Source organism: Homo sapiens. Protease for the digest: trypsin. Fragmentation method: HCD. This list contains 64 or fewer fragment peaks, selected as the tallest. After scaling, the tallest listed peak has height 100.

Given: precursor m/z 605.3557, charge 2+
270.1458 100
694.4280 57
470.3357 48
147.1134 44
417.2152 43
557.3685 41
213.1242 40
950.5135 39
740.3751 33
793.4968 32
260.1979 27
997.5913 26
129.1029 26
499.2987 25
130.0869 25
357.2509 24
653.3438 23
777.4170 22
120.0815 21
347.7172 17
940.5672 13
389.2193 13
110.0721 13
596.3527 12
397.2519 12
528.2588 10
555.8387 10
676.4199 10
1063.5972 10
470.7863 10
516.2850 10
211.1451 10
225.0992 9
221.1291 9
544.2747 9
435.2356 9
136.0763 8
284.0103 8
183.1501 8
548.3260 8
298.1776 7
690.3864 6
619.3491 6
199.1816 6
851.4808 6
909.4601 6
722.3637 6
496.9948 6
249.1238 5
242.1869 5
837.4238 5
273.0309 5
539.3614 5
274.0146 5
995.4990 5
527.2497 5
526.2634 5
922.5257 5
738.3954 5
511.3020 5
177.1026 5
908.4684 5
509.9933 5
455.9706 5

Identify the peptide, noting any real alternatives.
- [+42.0106]-AVGFVHSPLLK (prob. 0.99)

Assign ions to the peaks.
147.1134 y1 | 260.1979 y2 | 470.3357 y4 | 557.3685 y5 | 694.4280 y6 | 347.7172 y6^2 | 793.4968 y7 | 397.2519 y7^2 | 940.5672 y8 | 470.7863 y8^2 | 997.5913 y9 | 499.2987 y9^2 | 213.1242 b2 | 270.1458 b3 | 417.2152 b4 | 516.2850 b5 | 653.3438 b6 | 740.3751 b7 | 837.4238 b8 | 950.5135 b9 | 1063.5972 b10 | 129.1029 y1-H2O | 130.0869 y1-NH3 | 242.1869 y2-H2O | 539.3614 y5-H2O | 676.4199 y6-H2O | 722.3637 b7-H2O | 389.2193 a4 | 596.3527 precursor-H2O^2 | 183.1501 internal PL-CO | 211.1451 internal PL | 225.0992 internal HS | 298.1776 internal SPL | 435.2356 internal HSPL | 110.0721 immonium H | 120.0815 immonium F

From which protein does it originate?
Arylsulfatase J (ARSJ, Q5FYB0), residues 355 to 365.

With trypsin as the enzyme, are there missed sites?
None present.